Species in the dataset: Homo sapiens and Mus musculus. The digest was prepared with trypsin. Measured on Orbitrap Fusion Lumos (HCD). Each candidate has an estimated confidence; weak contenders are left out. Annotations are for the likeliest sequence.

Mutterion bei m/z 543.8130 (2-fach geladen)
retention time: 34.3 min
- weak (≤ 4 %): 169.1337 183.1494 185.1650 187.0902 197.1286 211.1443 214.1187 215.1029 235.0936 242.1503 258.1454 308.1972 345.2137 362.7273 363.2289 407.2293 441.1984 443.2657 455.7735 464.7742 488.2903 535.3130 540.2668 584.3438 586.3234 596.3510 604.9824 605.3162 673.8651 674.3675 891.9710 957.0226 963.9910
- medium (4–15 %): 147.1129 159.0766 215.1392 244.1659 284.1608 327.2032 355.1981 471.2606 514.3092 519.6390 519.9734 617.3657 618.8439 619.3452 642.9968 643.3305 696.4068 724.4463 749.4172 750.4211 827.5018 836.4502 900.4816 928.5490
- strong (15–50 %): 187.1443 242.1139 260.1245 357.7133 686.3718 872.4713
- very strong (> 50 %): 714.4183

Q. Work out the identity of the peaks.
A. y6 = 714.4183, internal-TL-CO = 187.1443, y6²⁺ = 357.7133, b3-H2O = 242.1139, b3 = 260.1245, internal-PPLY = 471.2606, y8 = 928.5490, b2 = 159.0766, b4-H2O = 355.1981, y7 = 827.5018, y5 = 617.3657, internal-TL = 215.1392, y1 = 147.1129, y2 = 244.1659, y3 = 407.2293, internal-LP-CO = 183.1494, y8-H2O²⁺ = 455.7735, internal-LPP = 308.1972, internal-LP = 211.1443, internal-TL-H2O = 197.1286, y8²⁺ = 464.7742

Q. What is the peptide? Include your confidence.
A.
- SATLPPLYPK, 0.99

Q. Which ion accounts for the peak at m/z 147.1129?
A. m/z: 147.1129 | Ion: y1 | Description: the last residue (K), charge 1+

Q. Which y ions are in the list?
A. y1, y2, y3, y5, y6, y7 and y8.